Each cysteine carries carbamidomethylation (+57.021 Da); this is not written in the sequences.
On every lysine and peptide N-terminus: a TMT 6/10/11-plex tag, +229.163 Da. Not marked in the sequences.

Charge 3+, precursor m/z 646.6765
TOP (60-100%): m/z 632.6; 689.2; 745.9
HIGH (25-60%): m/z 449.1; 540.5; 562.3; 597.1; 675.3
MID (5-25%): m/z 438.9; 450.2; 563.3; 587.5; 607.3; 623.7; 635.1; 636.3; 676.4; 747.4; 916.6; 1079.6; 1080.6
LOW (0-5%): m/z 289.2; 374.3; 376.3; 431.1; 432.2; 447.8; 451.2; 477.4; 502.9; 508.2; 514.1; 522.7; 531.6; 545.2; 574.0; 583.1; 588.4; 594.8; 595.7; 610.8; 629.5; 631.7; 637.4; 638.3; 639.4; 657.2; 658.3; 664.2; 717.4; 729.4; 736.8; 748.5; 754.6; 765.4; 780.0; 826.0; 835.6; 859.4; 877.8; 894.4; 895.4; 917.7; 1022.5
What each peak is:
  289.2 y2
  449.1 y3
  562.3 y4
  675.3 y5
  859.4 y7
  916.6 y8
  522.7 y9²⁺
  587.5 y10²⁺
  508.2 b2
  607.3 b3
  765.4 b5
  894.4 b6
  1022.5 b7
  1079.6 b8
  540.5 b8²⁺
  597.1 b9²⁺
  632.6 b10²⁺
  689.2 b11²⁺
  432.2 y3-NH3
  729.4 y6-NH3
  747.4 b5-H2O
  450.2 y3 isotope
  563.3 y4 isotope
  676.4 y5 isotope
  748.5 b5-H2O isotope
  917.7 y8 isotope
  1080.6 b8 isotope
Peptide: FMVGTEQGLALLCNR [very high, 99%]
Molecular formula: C81[13C]4H141N22[15N]O24S2; Precursor error: +0.6 ppm; Intensity explained: 72%; Protein's organism: Paratrimastix pyriformis; Observed mass: 1937.008 Da; Order not shown by the fragments: F1-M2, G4-T5, N14-R15

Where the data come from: The sample analysed here came from Paratrimastix pyriformis. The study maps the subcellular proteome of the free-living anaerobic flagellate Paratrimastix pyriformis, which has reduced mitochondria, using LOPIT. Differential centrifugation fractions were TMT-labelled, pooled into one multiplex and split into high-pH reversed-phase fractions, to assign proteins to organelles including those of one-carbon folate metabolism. Conditions of this sample: material: cells; tmt channels: differential centrifugation subcellular fractions (LOPIT). Proteins were cut into peptides with trypsin. The instrument was Orbitrap Fusion, and the fragmentation method was CID. Low-resolution MS/MS; allow 0.5 m/z on fragment masses.